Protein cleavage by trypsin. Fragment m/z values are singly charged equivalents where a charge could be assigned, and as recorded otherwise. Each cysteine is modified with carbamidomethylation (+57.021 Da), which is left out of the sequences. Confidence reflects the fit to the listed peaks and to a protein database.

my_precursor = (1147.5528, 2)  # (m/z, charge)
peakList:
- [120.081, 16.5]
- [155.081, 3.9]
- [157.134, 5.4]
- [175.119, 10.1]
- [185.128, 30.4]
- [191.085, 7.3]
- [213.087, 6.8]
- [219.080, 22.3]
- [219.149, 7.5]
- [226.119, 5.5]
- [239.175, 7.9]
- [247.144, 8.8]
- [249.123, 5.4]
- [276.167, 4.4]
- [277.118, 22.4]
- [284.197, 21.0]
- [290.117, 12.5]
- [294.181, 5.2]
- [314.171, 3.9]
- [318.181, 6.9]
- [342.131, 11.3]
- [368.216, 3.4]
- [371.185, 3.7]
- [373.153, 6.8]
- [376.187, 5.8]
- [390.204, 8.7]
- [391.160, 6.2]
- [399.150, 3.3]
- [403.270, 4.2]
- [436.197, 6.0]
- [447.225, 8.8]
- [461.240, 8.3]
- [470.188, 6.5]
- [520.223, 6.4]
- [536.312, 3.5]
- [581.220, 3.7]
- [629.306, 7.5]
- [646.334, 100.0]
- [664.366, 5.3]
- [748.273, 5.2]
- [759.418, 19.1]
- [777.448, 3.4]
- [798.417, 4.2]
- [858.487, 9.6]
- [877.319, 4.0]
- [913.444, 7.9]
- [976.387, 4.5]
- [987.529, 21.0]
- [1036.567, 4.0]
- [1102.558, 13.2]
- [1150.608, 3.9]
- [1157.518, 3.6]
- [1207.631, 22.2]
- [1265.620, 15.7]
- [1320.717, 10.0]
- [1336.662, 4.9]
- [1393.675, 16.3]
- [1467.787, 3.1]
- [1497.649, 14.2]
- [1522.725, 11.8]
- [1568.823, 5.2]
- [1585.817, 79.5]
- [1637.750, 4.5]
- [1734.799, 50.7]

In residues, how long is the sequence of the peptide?
Peptide length = 20 residues.

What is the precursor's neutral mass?
The expression (m/z − 1.00728) × 2 evaluates to 2293.091 Da.

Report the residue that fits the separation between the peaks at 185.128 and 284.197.
Measured gap 99.069 versus residue mass 99.068: a match to valine (V).

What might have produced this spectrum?
IAVFEPDEGAYDEVIPLCTR [99%]

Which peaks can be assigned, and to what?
{"120.081": "Imm-F", "157.134": "a2", "175.119": "y1", "185.128": "b2", "213.087": "int PD", "219.149": "int VF-CO", "247.144": "int VF", "249.123": "int FE-CO", "276.167": "y2", "277.118": "int FE", "284.197": "b3", "318.181": "int AVF", "342.131": "int EPD", "376.187": "int VFE", "399.150": "int PDEG", "436.197": "y3", "447.225": "int AVFE", "470.188": "int PDEGA", "629.306": "y5-NH3", "646.334": "y5", "759.418": "y6", "858.487": "y7", "987.529": "y8", "1102.558": "y9", "1265.620": "y10", "1336.662": "y11", "1393.675": "y12", "1522.725": "y13", "1637.750": "y14", "1734.799": "y15"}

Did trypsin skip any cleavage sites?
Count: 0.

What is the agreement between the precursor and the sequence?
-1.1 ppm, based on a calculated m/z of 1147.5541.